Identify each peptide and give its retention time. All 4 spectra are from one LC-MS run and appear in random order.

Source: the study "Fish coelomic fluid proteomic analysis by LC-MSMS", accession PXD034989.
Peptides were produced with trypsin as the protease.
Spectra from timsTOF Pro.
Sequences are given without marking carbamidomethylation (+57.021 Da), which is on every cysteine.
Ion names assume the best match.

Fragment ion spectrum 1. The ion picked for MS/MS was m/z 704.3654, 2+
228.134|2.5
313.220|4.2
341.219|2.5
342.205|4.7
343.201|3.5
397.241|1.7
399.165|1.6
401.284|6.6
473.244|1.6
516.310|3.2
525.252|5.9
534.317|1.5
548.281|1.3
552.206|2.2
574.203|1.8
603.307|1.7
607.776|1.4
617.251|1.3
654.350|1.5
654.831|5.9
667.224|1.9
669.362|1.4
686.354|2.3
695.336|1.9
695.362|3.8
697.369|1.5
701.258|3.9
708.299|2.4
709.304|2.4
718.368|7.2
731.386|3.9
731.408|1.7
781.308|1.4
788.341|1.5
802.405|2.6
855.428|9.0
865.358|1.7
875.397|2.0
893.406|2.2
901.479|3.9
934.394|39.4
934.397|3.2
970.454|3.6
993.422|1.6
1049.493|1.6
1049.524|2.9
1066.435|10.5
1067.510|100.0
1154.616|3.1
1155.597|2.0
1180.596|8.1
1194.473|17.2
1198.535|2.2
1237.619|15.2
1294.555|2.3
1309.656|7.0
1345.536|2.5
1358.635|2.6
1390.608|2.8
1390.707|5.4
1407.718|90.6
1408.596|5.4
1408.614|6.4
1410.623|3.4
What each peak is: 401.284 -> y3 +LIR, 516.310 -> y4 +D, 718.368 -> y6 +SD, 855.428 -> y7 +H, 970.454 -> y8 +D, 1067.510 -> y9 +P, 1180.596 -> y10 +L, 1237.619 -> y11 +G, 654.831 -> y12++ +A, 228.134 -> b3 +VAG, 341.219 -> b4 +L, 1049.493 -> y9-H2O, 525.252 -> y9-H2O++, 313.220 -> a4, 695.362 -> precursor-H2O++, 1407.718 -> precursor, 552.206 -> internal PDHSD
Possible sequences: {"VAGLPDHSDDLIR": "high, 99%"}
RT: 44.1 min

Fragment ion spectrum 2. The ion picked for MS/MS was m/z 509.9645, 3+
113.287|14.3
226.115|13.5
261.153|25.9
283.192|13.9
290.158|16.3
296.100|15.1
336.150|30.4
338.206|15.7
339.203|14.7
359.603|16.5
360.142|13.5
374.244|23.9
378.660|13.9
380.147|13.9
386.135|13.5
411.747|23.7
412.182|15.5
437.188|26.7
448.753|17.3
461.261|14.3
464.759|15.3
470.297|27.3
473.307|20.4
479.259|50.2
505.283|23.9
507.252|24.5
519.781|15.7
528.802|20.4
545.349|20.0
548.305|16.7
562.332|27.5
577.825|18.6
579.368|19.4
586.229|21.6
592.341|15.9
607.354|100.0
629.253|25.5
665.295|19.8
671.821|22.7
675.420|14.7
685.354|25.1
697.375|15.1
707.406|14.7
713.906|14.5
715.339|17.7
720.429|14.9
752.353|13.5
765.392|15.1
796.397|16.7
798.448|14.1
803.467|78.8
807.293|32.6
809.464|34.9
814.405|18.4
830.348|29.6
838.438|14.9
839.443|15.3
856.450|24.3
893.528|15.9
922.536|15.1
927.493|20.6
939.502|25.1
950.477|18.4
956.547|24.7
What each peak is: 261.153 -> y2 +NK, 374.244 -> y3 +L, 473.307 -> y4 +V, 707.406 -> y6 +YA, 470.297 -> b4, 607.354 -> b5 +H, 720.429 -> b6 +L, 577.825 -> b10++, 803.467 -> b7-H2O, 519.781 -> b9-NH3++, 479.259 -> internal LVEH
Possible sequences: {"KLVEHLTYAVLNK": "high, 99%"}
RT: 40.6 min

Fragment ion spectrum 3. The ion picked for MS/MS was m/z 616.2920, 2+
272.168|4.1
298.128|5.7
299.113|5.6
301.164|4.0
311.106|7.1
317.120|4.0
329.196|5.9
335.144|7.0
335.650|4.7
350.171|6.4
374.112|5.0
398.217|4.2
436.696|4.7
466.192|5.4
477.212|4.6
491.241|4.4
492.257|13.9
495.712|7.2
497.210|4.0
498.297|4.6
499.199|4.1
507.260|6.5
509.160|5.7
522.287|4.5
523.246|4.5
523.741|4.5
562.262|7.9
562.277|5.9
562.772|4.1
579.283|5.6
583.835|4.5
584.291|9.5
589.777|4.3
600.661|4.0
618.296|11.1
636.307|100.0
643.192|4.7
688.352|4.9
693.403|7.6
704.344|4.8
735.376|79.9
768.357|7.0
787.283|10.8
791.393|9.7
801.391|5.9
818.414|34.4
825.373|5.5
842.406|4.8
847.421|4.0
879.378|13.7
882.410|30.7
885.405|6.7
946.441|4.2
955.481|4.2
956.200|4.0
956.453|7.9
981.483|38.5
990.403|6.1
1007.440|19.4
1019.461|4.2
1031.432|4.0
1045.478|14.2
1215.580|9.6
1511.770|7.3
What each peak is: 272.168 -> y2 +PR, 329.196 -> y3 +G, 492.257 -> y4 +Y, 579.283 -> y5 +S, 636.307 -> y6 +G, 735.376 -> y7 +V, 882.410 -> y8 +M[+15.9949], 1045.478 -> y9 +Y, 523.246 -> y9++, 350.171 -> b3 +SVY, 497.210 -> b4 +M[+15.9949], 562.262 -> y5-NH3, 618.296 -> y6-H2O, 818.414 -> y8-CH4SO, 981.483 -> y9-CH4SO, 491.241 -> y9-CH4SO++, 584.291 -> precursor-CH4SO++, 311.106 -> internal YM[+15.9949]
Possible sequences: {"SVYM[+15.9949]VGSYGPR": "high, 99%"}
RT: 34.4 min

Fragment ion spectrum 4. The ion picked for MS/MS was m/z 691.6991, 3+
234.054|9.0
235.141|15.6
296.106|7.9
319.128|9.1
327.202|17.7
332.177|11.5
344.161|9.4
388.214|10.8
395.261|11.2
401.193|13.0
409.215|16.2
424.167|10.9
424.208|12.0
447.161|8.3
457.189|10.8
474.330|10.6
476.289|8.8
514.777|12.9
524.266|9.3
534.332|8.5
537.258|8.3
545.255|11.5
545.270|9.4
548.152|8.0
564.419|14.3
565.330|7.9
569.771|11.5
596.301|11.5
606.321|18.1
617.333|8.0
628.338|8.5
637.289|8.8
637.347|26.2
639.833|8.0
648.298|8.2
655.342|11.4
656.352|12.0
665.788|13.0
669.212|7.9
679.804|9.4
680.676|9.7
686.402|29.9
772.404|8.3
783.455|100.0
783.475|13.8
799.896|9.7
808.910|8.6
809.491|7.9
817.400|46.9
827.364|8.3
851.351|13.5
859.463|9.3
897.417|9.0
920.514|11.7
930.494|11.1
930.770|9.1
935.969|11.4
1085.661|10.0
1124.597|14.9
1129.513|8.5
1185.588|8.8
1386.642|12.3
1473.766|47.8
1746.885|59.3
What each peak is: 474.330 -> y4, 686.402 -> y6 +PD, 783.455 -> y7 +P, 920.514 -> y8 +H, 1124.597 -> y10 +GF, 606.321 -> y11++ +S, 1473.766 -> y13 +YV, 817.400 -> y14++ +C, 1746.885 -> y15 +I, 930.494 -> y16++ +L, 327.202 -> b3 +NVL, 637.289 -> b11-NH3++, 524.266 -> internal PPDIT, 637.347 -> internal PPDITI
Possible sequences: {"NVLICYVSGFHPPDITIK": "high, 99%"}
RT: 83.2 min